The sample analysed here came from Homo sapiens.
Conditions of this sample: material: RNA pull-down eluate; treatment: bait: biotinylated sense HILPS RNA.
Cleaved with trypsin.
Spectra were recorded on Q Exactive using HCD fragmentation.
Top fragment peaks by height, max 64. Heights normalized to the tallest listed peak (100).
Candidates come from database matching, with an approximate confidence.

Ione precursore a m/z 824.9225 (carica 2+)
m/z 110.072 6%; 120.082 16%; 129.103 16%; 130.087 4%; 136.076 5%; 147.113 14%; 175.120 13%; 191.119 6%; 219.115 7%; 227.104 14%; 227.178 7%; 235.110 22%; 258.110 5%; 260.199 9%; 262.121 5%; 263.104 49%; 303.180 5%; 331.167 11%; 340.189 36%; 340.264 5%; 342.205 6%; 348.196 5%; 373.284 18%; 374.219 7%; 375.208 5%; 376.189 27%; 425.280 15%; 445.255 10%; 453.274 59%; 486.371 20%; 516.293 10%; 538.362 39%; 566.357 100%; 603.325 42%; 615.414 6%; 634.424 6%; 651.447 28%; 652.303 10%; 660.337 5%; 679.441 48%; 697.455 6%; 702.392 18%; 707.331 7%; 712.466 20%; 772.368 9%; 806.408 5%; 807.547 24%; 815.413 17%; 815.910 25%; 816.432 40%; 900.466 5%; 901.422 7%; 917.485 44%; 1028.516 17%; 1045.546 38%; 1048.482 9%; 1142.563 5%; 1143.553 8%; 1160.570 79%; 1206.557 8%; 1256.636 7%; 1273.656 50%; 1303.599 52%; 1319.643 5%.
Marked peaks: y1 = 175.12, y2 = 303.18, y3 = 374.22, y4 = 445.26, y5 = 516.29, y6 = 603.33, y7 = 702.39, y8 = 816.43, y9 = 917.49, y10 = 1045.55, y11 = 1160.57, y12 = 1273.66, b2 = 263.10, b3 = 376.19, y9-NH3 = 900.47, y11-H2O = 1142.56, y11-NH3 = 1143.55, y12-NH3 = 1256.64, b9-H2O = 1028.52, a2 = 235.11, a3 = 348.20, p-H2O++ = 815.91, int(IL) = 227.18, int(ILD) = 342.21, Imm-F = 120.08
Peptide matches:
- N[Deamidated]FILDQTNVSAAAQR 0.98
PTMs: deamidation on N1; Molecular formula: C70H113N21O25; Theoretical neutral mass: 1647.8216 Da; Mass error: +5.3 ppm; Explained intensity: 45%; Cleavages seen: 13 of 14; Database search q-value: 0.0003; Protein: Heterogeneous nuclear ribonucleoprotein U (HNRNPU, Q00839); Species: Homo sapiens; Neutral mass: 1647.830 Da